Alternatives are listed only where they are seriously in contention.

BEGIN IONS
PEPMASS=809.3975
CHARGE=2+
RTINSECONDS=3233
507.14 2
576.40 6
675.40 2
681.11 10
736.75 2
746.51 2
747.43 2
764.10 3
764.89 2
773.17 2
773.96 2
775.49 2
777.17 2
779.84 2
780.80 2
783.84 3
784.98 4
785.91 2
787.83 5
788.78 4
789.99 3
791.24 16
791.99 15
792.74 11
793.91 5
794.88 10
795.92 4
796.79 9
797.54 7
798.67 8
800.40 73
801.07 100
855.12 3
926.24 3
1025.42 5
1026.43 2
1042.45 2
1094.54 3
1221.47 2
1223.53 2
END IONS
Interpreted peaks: y(5) at 576.40; y(6) at 675.40; y(7) at 746.51; y(10) at 1094.54; y(12)^2 at 681.11; b(9) at 1042.45; b(4)-17 at 507.14; b(8)-17 at 926.24; b(9)-17 at 1025.42; prec-18^2 at 800.40; b(9)-17 M+1 at 1026.43
Candidate peptides: {"QEHEYNAAVTIQSK": "confident"}
PTMs: none
Molecular formula: C69H108N20O25
Precursor mass error: +0.6 ppm
Intensity explained: 32%
Bonds covered: 5 of 13
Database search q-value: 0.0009
Taxon: Saccharomyces cerevisiae

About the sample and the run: The analysed material came from Saccharomyces cerevisiae. For digestion, trypsin was used. The instrument in this experiment was LTQ Orbitrap. Fragments were measured at unit resolution, so match them within 0.5 m/z.